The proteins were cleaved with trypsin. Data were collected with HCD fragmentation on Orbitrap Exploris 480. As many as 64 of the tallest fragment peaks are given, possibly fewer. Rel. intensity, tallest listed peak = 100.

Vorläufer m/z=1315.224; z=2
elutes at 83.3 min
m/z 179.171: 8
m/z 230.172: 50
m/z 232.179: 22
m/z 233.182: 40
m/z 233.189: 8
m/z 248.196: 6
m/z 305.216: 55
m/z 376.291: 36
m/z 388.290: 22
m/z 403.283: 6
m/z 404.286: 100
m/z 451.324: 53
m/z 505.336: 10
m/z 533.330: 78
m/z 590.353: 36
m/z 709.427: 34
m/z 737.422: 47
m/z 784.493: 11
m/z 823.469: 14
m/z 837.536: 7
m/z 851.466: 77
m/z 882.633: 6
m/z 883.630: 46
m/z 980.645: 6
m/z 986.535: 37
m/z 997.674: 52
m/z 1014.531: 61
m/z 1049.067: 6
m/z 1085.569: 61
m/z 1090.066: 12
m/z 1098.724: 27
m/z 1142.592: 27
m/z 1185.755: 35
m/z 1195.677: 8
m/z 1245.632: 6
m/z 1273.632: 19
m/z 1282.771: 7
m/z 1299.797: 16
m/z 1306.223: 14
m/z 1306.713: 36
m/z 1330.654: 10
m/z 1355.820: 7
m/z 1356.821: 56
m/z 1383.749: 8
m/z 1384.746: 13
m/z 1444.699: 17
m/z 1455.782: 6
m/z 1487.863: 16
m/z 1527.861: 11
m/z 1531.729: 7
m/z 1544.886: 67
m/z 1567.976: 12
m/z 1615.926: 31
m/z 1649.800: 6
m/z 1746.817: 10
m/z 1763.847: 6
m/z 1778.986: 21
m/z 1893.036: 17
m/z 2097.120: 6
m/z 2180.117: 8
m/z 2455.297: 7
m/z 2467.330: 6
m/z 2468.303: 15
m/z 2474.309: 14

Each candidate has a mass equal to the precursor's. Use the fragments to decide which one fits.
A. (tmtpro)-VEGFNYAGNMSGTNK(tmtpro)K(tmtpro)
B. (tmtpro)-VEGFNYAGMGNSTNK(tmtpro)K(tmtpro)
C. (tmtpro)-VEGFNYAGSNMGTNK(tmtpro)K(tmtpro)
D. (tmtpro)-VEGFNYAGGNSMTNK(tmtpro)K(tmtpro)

Choice B, (tmtpro)-VEGFNYAGMGNSTNK(tmtpro)K(tmtpro). Matched b and y ions by option: 22 for A, 28 for B, 22 for C and 22 for D.

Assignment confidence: 99%
Fragment matches: 451.324 (y1) | 883.630 (y2) | 997.674 (y3) | 1098.724 (y4) | 1185.755 (y5) | 1299.797 (y6) | 1356.821 (y7) | 1487.863 (y8) | 1544.886 (y9) | 1615.926 (y10) | 1778.986 (y11) | 1893.036 (y12) | 2097.120 (y14) | 1049.067 (y14 2+) | 404.286 (b1) | 533.330 (b2) | 590.353 (b3) | 737.422 (b4) | 851.466 (b5) | 1014.531 (b6) | 1085.569 (b7) | 1142.592 (b8) | 1273.632 (b9) | 1330.654 (b10) | 1444.699 (b11) | 1531.729 (b12) | 1746.817 (b14) | 1090.066 (b15 2+) | 980.645 (y3-NH3) | 1282.771 (y6-NH3) | 1527.861 (y9-NH3) | 376.291 (a1) | 505.336 (a2) | 709.427 (a4) | 823.469 (a5) | 986.535 (a6) | 1245.632 (a9) | 1306.223 (p-H2O 2+) | 1306.713 (p-NH3 2+) | 305.216 (cleaved tag)